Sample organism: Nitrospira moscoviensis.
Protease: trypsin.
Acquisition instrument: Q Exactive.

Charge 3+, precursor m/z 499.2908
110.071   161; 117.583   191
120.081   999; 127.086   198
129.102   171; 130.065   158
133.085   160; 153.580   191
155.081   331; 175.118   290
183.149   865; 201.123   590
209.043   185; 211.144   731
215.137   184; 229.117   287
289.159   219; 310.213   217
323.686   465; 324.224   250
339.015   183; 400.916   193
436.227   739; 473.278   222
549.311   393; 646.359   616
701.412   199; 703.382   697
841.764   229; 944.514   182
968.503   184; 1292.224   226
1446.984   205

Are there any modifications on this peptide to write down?
No reportable modification.

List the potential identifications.
VEPILAGLGPLFNR
Match confidence: 0.99

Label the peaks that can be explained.
120.081 [immonium F], 183.149 [internal PI-CO], 436.227 [y3+], 211.144 [internal PI], 703.382 [y6+], 646.359 [y5+], 201.123 [a2+], 323.686 [y5++], 549.311 [y4+], 155.081 [internal GP], 175.118 [y1+], 229.117 [b2+], 324.224 [internal PIL], 289.159 [y2+], 127.086 [internal GP-CO], 944.514 [y9+]

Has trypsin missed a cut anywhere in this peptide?
No, none.

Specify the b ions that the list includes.
b2.